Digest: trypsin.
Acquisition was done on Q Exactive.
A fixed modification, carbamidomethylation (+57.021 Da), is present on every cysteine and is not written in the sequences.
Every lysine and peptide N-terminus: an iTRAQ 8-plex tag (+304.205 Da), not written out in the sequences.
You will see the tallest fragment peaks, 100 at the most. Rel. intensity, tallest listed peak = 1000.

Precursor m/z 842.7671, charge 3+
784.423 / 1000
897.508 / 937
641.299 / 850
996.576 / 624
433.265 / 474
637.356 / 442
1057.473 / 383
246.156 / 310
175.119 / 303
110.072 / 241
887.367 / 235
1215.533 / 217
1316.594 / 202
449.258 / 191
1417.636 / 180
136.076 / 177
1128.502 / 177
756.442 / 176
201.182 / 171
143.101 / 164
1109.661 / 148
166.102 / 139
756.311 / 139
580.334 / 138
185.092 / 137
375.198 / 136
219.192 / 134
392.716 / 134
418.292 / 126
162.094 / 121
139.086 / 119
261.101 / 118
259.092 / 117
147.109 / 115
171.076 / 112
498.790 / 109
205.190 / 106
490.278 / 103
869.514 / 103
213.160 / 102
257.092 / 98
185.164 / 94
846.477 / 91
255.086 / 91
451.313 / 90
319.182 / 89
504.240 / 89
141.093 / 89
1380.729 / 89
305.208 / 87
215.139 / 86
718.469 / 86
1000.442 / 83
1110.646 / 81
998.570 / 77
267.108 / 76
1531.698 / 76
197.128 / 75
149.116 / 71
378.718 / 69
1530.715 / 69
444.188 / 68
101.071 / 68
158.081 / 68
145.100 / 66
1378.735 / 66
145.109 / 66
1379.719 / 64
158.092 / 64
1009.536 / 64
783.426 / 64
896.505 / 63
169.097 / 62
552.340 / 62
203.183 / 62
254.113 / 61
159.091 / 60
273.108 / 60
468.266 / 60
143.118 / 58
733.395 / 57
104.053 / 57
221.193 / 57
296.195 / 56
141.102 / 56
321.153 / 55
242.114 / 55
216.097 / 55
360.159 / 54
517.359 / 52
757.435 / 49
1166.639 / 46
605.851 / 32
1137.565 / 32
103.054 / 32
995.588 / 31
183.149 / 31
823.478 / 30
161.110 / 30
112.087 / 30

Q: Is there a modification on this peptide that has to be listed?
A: Negative.

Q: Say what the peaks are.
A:
101.071 → immonium Q
104.053 → immonium M
110.072 → immonium H
112.087 → immonium R-NH3
158.092 → y1-NH3
175.119 → y1
185.164 → int(IV-CO)
197.128 → int(LT-H2O)
213.160 → int(IV)
215.139 → int(LT)
216.097 → int(SAG)
246.156 → y2
259.092 → int(EE)
267.108 → int(HE)
321.153 → y5++
360.159 → int(IMD)
375.198 → y3
433.265 → b1
444.188 → y7++
504.240 → y4
552.340 → a2
580.334 → b2
637.356 → b3
641.299 → y5
784.423 → b4
869.514 → a5
887.367 → y7
897.508 → b5
996.576 → b6
1000.442 → y8
1057.473 → y9
1109.661 → b7
1128.502 → y10
1215.533 → y11
1316.594 → y12
1417.636 → y13
1530.715 → y14

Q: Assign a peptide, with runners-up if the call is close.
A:
1. QFGFIVLTTSAGIMDHEEAR | 99%

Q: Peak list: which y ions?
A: y1, y2, y3, y4, y5, y7, y8, y9, y10, y11, y12, y13 and y14.